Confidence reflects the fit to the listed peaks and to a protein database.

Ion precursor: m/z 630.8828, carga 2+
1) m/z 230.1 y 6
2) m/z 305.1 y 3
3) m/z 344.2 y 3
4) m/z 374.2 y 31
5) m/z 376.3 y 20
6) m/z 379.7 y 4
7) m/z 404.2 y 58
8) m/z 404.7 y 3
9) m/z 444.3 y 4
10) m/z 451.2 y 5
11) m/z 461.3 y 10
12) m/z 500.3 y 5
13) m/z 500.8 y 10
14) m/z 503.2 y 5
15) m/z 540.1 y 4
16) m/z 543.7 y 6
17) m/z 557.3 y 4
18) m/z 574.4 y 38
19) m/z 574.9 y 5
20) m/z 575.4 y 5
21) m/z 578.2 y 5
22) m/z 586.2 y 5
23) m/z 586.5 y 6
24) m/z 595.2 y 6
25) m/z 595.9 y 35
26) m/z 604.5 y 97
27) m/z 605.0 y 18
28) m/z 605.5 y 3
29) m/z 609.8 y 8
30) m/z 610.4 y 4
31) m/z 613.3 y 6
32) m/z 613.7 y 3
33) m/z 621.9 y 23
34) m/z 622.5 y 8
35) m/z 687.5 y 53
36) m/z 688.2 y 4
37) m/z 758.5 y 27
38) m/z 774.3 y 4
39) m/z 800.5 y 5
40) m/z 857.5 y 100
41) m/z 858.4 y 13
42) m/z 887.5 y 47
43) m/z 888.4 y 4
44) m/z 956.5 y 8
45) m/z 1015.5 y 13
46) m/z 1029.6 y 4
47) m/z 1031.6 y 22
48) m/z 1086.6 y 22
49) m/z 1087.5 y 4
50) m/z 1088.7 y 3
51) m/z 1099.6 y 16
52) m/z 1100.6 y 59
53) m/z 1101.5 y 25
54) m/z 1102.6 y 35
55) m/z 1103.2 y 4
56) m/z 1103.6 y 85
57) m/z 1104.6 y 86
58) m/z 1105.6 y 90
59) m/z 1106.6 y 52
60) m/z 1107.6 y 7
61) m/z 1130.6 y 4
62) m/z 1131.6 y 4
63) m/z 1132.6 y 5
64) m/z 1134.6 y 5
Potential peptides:
  (tmtpro)-VGLLAEQAR (99%)
PTMs: a TMTpro tag on the N-terminus
Formula: C49[13C]7H98N14[15N]2O16
Calculated monoisotopic mass: 1259.7522 Da
Intensity explained: 38%
Bond coverage: 7 of 8
Source protein: 1-deoxy-D-xylulose 5-phosphate reductoisomerase (dxr, A0A291QH61)
Location: 89-97
Species: Streptomyces formicae
Neutral mass: 1259.751 Da
Peak annotations:
- 857.5: y8
- 404.2: b1
- 687.5: y6 or b4
- 887.5: b6
- 574.4: b3 or y5
- 374.2: y3
- 758.5: b5
- 621.9: precursor-H2O^2
- 1086.6: b8
- 376.3: a1
- 1015.5: b7
- 858.4: y8 13C
- 461.3: b2
- 800.5: y7
- 503.2: y4
- 1087.5: b8 13C
- 888.4: b6 13C
- 344.2: y6^2

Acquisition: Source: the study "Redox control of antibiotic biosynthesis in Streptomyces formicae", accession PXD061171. The sample is from Streptomyces formicae. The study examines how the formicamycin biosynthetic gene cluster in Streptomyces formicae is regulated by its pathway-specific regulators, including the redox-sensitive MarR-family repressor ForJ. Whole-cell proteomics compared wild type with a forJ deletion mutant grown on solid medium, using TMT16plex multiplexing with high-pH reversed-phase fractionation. Experimental condition: material: whole-cell biomass; medium: SFM agar; time: 5 days growth. The peptides result from digestion with trypsin. Instrument: Orbitrap Eclipse; fragmentation: CID. Expect fragment mass errors of up to 0.5 m/z.